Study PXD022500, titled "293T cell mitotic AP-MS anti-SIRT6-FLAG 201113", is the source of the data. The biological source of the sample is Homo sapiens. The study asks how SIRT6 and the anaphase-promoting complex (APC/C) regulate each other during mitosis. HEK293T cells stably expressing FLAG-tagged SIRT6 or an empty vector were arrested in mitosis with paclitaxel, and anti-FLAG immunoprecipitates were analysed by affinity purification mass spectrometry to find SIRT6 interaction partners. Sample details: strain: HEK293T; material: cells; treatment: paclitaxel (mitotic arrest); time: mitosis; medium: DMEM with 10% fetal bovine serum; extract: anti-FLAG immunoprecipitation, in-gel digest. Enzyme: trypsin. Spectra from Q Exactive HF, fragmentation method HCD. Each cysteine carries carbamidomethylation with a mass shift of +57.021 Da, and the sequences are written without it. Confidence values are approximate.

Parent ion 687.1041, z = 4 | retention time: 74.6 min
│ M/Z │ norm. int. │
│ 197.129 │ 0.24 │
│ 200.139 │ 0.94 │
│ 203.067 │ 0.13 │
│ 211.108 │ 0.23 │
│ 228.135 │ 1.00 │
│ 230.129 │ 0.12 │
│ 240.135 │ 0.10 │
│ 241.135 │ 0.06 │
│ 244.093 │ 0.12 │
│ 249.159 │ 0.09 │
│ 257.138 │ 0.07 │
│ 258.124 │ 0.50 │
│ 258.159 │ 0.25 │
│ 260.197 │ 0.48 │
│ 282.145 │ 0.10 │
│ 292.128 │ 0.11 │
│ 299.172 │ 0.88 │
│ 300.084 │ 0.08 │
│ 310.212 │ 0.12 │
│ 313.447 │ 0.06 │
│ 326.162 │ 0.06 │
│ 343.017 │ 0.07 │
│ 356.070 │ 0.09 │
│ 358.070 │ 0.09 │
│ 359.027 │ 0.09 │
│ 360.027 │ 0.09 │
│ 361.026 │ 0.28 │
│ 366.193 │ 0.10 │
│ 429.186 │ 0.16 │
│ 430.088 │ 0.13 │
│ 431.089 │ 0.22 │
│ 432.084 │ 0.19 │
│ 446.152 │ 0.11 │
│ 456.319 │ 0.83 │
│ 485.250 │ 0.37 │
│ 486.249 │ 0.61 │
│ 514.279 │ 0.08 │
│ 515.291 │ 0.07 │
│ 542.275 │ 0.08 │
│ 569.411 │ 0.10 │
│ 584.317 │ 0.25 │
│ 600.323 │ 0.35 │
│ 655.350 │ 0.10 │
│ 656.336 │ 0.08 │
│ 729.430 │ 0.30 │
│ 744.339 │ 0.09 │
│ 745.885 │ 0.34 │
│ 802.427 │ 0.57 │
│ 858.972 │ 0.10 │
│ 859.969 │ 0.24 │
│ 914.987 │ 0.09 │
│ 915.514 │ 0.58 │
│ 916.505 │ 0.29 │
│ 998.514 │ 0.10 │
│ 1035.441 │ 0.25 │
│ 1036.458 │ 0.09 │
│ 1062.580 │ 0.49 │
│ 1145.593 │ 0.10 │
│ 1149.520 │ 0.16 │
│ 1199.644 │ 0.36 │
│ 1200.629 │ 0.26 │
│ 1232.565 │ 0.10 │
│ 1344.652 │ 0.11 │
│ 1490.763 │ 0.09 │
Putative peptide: NLAWVDSDQLLYQHFWCLPVIK
Estimated probability: 99%
Other candidates: none found
Formula: C130H189N31O33S
Calculated mass: 2744.3785 Da
Precursor error: +3.2 ppm
Share of listed intensity explained: 66%
Bond coverage: 13 of 21
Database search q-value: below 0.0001
Labelled peaks:
  197.13 internal PV
  200.14 a2
  203.07 internal DS
  211.11 b2-NH3
  228.14 b2
  230.13 internal AW-CO
  244.09 internal DQ
  258.12 internal AW
  260.20 y2
  282.15 b3-NH3
  292.13 internal YQ
  299.17 b3
  310.21 internal LPV
  429.19 internal YQH
  446.15 internal DSDQ
  456.32 y4
  485.25 b4
  542.28 internal LYQH
  584.32 b5
  600.32 y9++
  729.43 y6
  745.89 y11++
  802.43 y12++
  858.97 y13++
  915.51 y7
  1062.58 y8
  1199.64 y9
  1490.76 y11